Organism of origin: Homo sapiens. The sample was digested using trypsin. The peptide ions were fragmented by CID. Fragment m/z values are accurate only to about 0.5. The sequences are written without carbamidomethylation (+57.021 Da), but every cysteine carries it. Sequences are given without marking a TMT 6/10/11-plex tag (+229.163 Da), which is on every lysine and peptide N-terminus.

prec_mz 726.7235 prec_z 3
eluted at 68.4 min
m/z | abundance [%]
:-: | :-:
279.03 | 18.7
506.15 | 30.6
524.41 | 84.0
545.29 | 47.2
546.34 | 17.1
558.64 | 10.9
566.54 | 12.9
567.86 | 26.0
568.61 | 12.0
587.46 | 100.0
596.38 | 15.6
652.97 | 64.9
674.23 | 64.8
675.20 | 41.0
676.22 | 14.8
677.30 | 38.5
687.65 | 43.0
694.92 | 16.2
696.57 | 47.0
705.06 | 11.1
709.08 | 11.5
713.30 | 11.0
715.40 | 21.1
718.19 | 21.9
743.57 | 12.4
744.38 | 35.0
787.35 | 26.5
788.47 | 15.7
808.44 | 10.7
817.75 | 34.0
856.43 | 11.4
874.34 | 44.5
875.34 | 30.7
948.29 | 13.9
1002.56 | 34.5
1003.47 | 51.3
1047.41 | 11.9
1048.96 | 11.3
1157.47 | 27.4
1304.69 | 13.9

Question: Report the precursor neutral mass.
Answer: 2177.149 Da, i.e. (m/z − 1.00728) × 3.

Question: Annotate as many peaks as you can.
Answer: 545.29 is y4 | 674.23 is y5 +E | 787.35 is y6 +L | 874.34 is y7 +S | 566.54 is y10++ +SGL | 506.15 is b2 +YI | 948.29 is b6 | 1047.41 is b7 +V | 524.41 is b7++ | 567.86 is b8++ +S | 596.38 is b9++ +G | 1304.69 is b10 +L | 652.97 is b10++ | 696.57 is b11++ +S | 817.75 is b13++ +LE | 1002.56 is b16++ +EQL | 856.43 is y7-H2O | 558.64 is b8-H2O++ | 587.46 is b9-H2O++ | 808.44 is b13-H2O++ | 546.34 is y4 isotope | 875.34 is y7 isotope

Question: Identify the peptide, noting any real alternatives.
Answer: YIPTEDVSGLSLEEQLR
Certainty: 0.99

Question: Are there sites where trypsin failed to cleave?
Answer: Zero.

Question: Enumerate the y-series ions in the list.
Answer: y4, y5, y6, y7 and y10.

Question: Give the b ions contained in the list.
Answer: b2, b6, b7, b8, b9, b10, b11, b13 and b16.